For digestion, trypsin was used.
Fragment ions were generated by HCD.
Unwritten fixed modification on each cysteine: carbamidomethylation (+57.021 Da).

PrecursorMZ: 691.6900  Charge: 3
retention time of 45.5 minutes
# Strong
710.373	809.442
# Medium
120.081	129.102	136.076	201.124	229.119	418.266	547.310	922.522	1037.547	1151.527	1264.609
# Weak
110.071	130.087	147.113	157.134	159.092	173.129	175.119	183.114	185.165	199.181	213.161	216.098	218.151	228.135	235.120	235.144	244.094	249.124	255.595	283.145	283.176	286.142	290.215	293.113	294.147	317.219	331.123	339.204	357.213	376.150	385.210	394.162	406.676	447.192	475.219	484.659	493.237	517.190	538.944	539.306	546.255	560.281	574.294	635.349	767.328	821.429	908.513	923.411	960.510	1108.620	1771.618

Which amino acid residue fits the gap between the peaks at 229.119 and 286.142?
The gap amounts to 57.023; the matching residue is glycine (G) at residue mass 57.021.

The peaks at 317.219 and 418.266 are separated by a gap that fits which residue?
Gap of 101.047 observed, consistent with residue mass 101.048 for threonine (T).

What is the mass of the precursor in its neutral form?
2072.048 Da, obtained as 3 × (m/z − 1.00728).

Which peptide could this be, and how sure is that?
LDGVLHDASQDLVYETVAK
ID confidence: 0.99

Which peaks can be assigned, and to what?
147.113 [y1], 218.151 [y2], 317.219 [y3], 418.266 [y4], 547.310 [y5], 710.373 [y6], 809.442 [y7], 922.522 [y8], 1037.547 [y9], 229.119 [b2], 286.142 [b3], 385.210 [b4], 635.349 [b6], 1151.527 [b11], 1264.609 [b12], 129.102 [y1-H2O], 130.087 [y1-NH3], 201.124 [a2], 357.213 [a4], 185.165 [internal VL-CO], 213.161 [internal VL], 216.098 [internal SQ], 244.094 [internal QD], 293.113 [internal YE], 331.123 [internal SQD], 376.150 [internal YET-H2O], 394.162 [internal YET], 110.071 [immonium H], 136.076 [immonium Y]